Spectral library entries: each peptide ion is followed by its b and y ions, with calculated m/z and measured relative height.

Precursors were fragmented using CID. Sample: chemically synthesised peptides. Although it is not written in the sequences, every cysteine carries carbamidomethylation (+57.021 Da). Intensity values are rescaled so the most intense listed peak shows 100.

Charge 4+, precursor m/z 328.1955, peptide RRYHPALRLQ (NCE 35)
147.076 2 y1
157.108 1 b2++
205.115 1 b4+++
208.634 1 y3++
237.466 2 b5+++
238.640 1 b3++
260.160 1 y2
261.145 6 b6+++
265.176 1 y4++
278.836 1 y7+++
298.840 3 b7+++
307.169 100 b4++
313.210 1 b2
349.221 63 y6++
350.874 14 b8+++
355.696 2 b5++
385.224 1 y9+++
388.568 6 b9+++
391.214 6 b6++
416.262 4 y3
417.751 1 y7++
447.756 1 b7++
476.273 1 b3
499.283 1 y8++
529.346 15 y4
600.383 4 y5
613.332 1 b4
697.436 1 y6
710.385 1 b5

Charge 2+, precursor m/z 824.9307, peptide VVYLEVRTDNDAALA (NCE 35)
274.176 1 y3
345.213 1 y4
362.207 1 b3
430.255 1 b7++
460.240 2 y5
475.292 1 b4
523.267 1 y10++
538.293 1 b9++
574.283 1 y6
595.314 1 b10++
604.334 3 b5
644.331 1 y12++
652.828 2 b11++
688.346 14 b12++
689.310 2 y7
703.403 7 b6
723.865 85 b13++
725.862 8 y13++
775.396 1 y14++
780.407 100 b14++
790.358 5 y8
859.504 5 b7
946.459 5 y9
960.551 2 b8
1045.527 3 y10
1075.578 3 b9
1174.570 2 y11
1189.621 3 b10
1287.654 1 y12
1304.648 2 b11
1375.685 6 b12
1446.722 19 b13
1450.717 1 y13

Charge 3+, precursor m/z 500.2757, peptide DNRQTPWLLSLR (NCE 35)
175.119 2 y1
188.121 1 y3++
230.077 1 b2
244.663 3 y4++
288.203 4 y2
301.205 8 y5++
308.146 7 b5++
356.672 3 b6++
375.235 34 y3
386.178 2 b3
394.245 1 y6++
442.771 57 y7++
449.712 19 b7++
488.319 100 y4
493.295 4 y8++
506.254 5 b8++
514.237 3 b4
557.324 1 y9++
562.796 21 b9++
601.403 31 y5
606.312 4 b10++
615.284 25 b5
635.375 4 y10++
662.854 1 b11++
692.396 1 y11++
712.337 1 b6
787.482 6 y6
884.535 8 y7
898.417 5 b7
985.583 1 y8
1011.501 1 b8

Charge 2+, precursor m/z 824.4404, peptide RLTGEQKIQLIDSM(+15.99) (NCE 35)
253.085 3 y2
270.192 2 b2
368.112 5 y3
371.240 2 b3
407.233 1 b7++
428.262 2 b4
463.775 3 b8++
481.196 4 y4
482.263 1 y8++
527.804 4 b9++
546.292 1 y9++
557.304 15 b5
584.346 11 b10++
594.280 6 y5
610.813 1 y10++
639.324 1 y11++
640.888 32 b11++
685.363 24 b6
689.848 9 y12++
698.401 100 b12++
722.339 9 y6
741.917 9 b13++
746.390 1 y13++
813.458 9 b7
835.423 1 y7
926.542 37 b8
963.518 3 y8
1054.600 23 b9
1091.577 3 y9
1167.684 20 b10
1220.619 1 y10
1277.641 1 y11
1280.769 18 b11
1378.688 1 y12
1395.795 6 b12
1482.828 1 b13
1491.772 1 y13

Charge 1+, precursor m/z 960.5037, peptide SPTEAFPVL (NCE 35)
286.140 1 b3
328.223 10 y3
415.182 6 b4
475.292 16 y4
486.219 14 b5
546.329 6 y5
633.288 100 b6
675.371 1 y6
730.341 5 b7
776.419 1 y7
829.409 44 b8
873.472 1 y8

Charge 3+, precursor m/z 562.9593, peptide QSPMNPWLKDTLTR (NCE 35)
175.119 3 y1
195.129 1 y3++
216.098 4 b2
276.167 3 y2
303.166 2 y5++
313.151 2 b3
367.214 9 y6++
389.251 7 y3
444.191 2 b4
490.298 11 y4
516.795 8 y8++
558.234 3 b5
565.322 3 y9++
599.290 2 b10++
605.325 16 y5
622.343 23 y10++
655.287 3 b6
687.864 25 y11++
733.420 14 y6
736.390 100 y12++
756.879 3 b13++
779.906 3 y13++
841.366 1 b7
846.504 10 y7
954.450 1 b8
1032.584 1 y8
1082.545 1 b9
1129.636 1 y9
1298.620 1 b11

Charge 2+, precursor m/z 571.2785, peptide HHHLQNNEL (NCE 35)
261.145 1 y2
275.125 14 b2
327.167 1 b5++
375.187 4 y3
384.188 2 b6++
412.184 4 b3
434.220 1 y7++
441.210 14 b7++
489.230 9 y4
502.749 3 y8++
505.731 100 b8++
525.268 14 b4
617.289 6 y5
653.327 14 b5
730.373 4 y6
767.370 5 b6
867.432 12 y7
881.413 4 b7
1004.491 2 y8
1010.455 1 b8

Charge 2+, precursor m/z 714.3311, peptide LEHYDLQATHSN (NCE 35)
220.093 1 y2
243.134 1 b2
329.151 1 y6++
357.152 7 y3
380.193 13 b3
385.693 1 y7++
443.207 1 y8++
450.217 3 b7++
458.199 8 y4
529.237 14 y5
536.259 2 b9++
543.256 9 b4
593.268 100 y10++
604.788 15 b10++
648.304 42 b11++
657.295 19 y6
657.789 19 y11++
658.283 17 b5
770.379 14 y7
771.367 16 b6
885.406 23 y8
899.426 18 b7
970.463 12 b8
1048.469 26 y9
1071.510 12 b9
1185.528 5 y10
1208.569 2 b10
1295.601 1 b11
1314.571 1 y11

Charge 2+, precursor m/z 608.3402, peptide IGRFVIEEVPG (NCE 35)
173.092 6 y2
272.160 1 y3
327.214 1 b3
401.203 1 y4
408.242 1 b7++
472.764 7 b8++
474.282 1 b4
522.298 51 b9++
530.246 1 y5
551.798 1 y10++
570.824 7 b10++
573.351 2 b5
643.330 1 y6
686.435 3 b6
742.398 1 y7
815.477 2 b7
889.467 1 y8
944.520 6 b8
1043.588 100 b9
1045.568 3 y9

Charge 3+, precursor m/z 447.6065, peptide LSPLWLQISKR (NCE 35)
175.119 1 y1
195.627 1 y3++
201.123 8 b2
252.169 1 y4++
298.176 1 b3
303.214 1 y2
316.198 1 y5++
372.740 1 y6++
390.246 1 y3
411.260 1 b4
465.780 2 y7++
503.330 1 y4
522.322 1 y8++
570.848 100 y9++
597.340 1 b5
614.364 5 y10++
631.389 1 y5
710.424 1 b6
744.473 1 y6
838.482 1 b7
930.552 1 y7
1038.598 1 b9
1043.636 1 y8

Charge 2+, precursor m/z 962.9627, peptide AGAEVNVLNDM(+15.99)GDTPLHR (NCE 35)
312.178 10 y2
329.146 4 b4
425.262 4 y3
428.214 5 b5
522.315 68 y4
529.240 1 y9++
542.257 10 b6
586.262 1 y10++
623.362 84 y5
641.325 24 b7
642.804 5 y11++
692.338 2 y12++
738.389 11 y6
749.359 22 y13++
754.409 17 b8
795.411 27 y7
798.894 27 y14++
863.415 10 y15++
868.452 7 b9
898.933 14 y16++
927.444 6 y17++
942.446 72 y8
983.479 24 b10
1057.473 33 y9
1130.515 5 b11
1171.516 82 y10
1187.536 2 b12
1284.600 100 y11
1302.563 33 b13
1383.669 20 y12
1403.611 15 b14
1497.711 28 y13
1500.663 1 b15
1596.780 6 y14
1613.748 5 b16
1750.807 18 b17

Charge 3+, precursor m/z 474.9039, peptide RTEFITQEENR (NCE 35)
175.119 3 y1
258.156 2 b2
267.637 1 b4++
274.127 5 y4++
289.162 8 y2
324.179 16 b5++
338.156 32 y5++
374.703 79 b6++
387.199 3 b3
388.680 100 y6++
418.204 46 y3
438.732 25 b7++
445.222 5 y7++
503.254 63 b8++
518.757 1 y8++
534.267 32 b4
547.247 60 y4
567.775 10 b9++
583.278 1 y9++
624.796 7 b10++
647.351 90 b5
675.306 50 y5
748.399 23 b6
776.353 24 y6
876.457 6 b7
1005.500 1 b8

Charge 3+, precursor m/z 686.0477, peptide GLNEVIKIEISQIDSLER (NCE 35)
209.126 1 y3++
285.156 1 b3
304.162 8 y2
310.156 1 y5++
366.698 2 y6++
414.198 4 b4
417.246 6 y3
430.727 5 y7++
434.269 1 b8++
474.243 12 y8++
498.790 7 b9++
504.278 20 y4
513.267 11 b5
530.785 7 y9++
555.332 20 b10++
595.307 4 y10++
598.848 16 b11++
619.305 100 y5
626.351 11 b6
651.849 4 y11++
662.877 38 b12++
715.896 18 y12++
719.419 40 b13++
732.389 65 y6
754.446 5 b7
772.438 47 y13++
776.933 14 b14++
821.972 23 y14++
860.447 21 y7
867.530 8 b8
876.991 18 b16++
886.494 6 y15++
941.512 19 b17++
943.515 16 y16++
947.479 21 y8
996.572 18 b9
1060.563 6 y9
1109.656 16 b10
1189.606 1 y10
1196.688 8 b11
1302.690 1 y11
1324.747 4 b12
1437.831 1 b13
1642.937 1 y14